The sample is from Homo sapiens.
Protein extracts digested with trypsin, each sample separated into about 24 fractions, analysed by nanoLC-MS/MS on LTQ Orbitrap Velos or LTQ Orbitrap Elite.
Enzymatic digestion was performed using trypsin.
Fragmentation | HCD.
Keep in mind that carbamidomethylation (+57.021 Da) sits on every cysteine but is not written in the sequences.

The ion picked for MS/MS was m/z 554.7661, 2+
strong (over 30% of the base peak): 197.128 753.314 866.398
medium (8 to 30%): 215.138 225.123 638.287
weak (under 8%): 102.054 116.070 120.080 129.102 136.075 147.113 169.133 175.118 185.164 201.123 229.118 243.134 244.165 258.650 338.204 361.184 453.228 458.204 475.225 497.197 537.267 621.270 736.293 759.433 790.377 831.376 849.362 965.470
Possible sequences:
1. [Acetyl]-TVIDYNGER	99%
Elemental formula: C47H73N13O18; Calculated mass: 1107.5197 Da; Mass error: -1.8 ppm; Bond coverage: 7 of 8; Source protein: Protein disulfide-isomerase (P4HB, P07237); Protein positions: 453-461; Organism: Homo sapiens
Peak assignments: 175.12 y1; 361.18 y3; 475.23 y4; 638.29 y5; 753.31 y6; 866.40 y7; 965.47 y8; 243.13 b2; 736.29 y6-17; 225.12 b2-18; 338.20 b3-18; 116.07 a1; 215.14 a2; 201.12 int. ID-28; 229.12 int. ID; 102.05 imm E; 136.08 imm Y